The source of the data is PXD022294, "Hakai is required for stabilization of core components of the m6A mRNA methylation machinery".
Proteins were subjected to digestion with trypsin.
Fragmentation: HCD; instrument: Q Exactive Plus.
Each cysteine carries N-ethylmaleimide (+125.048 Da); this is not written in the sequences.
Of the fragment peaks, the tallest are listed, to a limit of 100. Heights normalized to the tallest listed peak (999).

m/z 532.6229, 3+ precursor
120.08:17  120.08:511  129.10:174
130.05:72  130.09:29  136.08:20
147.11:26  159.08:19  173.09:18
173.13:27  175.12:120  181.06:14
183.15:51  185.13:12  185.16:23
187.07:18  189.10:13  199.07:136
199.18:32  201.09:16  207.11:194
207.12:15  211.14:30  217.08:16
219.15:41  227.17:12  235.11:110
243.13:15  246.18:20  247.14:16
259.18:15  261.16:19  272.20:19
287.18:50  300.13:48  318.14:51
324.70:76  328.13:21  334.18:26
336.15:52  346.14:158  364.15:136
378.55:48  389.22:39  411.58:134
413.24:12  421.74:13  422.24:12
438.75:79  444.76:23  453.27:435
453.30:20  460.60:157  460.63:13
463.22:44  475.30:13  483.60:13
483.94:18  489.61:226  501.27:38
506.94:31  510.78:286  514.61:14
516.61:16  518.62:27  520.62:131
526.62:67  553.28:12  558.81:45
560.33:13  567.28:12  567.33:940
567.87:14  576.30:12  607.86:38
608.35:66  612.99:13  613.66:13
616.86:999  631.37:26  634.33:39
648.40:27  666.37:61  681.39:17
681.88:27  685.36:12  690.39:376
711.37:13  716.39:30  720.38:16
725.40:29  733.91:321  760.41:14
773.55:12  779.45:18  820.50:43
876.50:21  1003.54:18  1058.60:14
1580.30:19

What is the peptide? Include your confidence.
[+42.0106]-SSFVLDKEAFVRR (secure)

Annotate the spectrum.
616.86  y10(2+)
567.33  y9(2+)
120.08  imm(F)
453.27  y7(2+)
690.39  y11(2+)
733.91  y12(2+)
510.78  y8(2+)
489.61  y12(3+)
207.11  SF-28 internal
346.14  b3-18
460.60  y11(3+)
199.07  b2-18
364.15  b3
411.58  y10(3+)
175.12  y1
235.11  SF internal
324.70  y5(2+)
130.05  b1
526.62  precursor-18(3+)
608.35  y10-17(2+)
336.15  a3
558.81  y9-17(2+)
463.22  b4
219.15  FV-28 internal
389.22  y6(2+)
607.86  y10-18(2+)
725.40  y12-17(2+)
648.40  y5
681.88  y11-17(2+)
631.37  y5-17
334.18  SFV internal
444.76  y7-17(2+)
173.09  EA-28 internal
1003.54  y8-17
681.39  y11-18(2+)
247.14  FV internal
217.08  b2
201.09  EA internal
760.41  y6-17
560.33  y4-17
711.37  b12(2+)